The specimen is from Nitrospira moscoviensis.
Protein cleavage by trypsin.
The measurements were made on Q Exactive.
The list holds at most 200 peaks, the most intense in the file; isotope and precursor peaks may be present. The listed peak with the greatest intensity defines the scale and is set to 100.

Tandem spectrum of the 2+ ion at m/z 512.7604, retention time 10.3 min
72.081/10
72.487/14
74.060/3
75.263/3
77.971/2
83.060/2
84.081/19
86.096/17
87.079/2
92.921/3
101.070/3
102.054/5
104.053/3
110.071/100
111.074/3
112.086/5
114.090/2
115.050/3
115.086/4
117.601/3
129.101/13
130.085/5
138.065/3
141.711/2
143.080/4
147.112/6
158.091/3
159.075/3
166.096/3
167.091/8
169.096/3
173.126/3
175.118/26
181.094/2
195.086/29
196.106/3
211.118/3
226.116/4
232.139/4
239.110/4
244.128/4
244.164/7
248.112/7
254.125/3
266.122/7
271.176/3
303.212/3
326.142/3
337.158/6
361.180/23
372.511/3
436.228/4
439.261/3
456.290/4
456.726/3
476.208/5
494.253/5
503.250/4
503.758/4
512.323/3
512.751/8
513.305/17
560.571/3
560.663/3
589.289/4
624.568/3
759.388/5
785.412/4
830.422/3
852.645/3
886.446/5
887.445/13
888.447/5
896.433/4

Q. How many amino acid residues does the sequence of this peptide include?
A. Its length is 10 residues.

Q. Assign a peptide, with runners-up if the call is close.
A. HGAAVLN[+0.9840]GER (near certain)

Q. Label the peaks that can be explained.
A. {"72.081": "V immonium", "86.096": "L/I immonium", "102.054": "E immonium", "110.071": "H immonium", "111.074": "H immonium iso1", "112.086": "R-NH3 immonium", "115.086": "int AA-CO", "143.080": "int AA", "158.091": "y1-NH3", "167.091": "a2", "175.118": "y1", "195.086": "b2", "248.112": "b3-H2O", "266.122": "b3", "337.158": "b4", "361.180": "y3", "436.228": "b5", "476.208": "y4", "503.758": "p-H2O++", "589.289": "y5", "759.388": "y7", "830.422": "y8", "887.445": "y9", "888.447": "y9 iso1"}

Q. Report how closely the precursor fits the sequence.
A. Calculated m/z: 512.7622; error: -3.4 ppm.

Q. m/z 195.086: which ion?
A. The peak at m/z 195.086 comes from b2, that is, the first 2 residues (HG), charge 1+.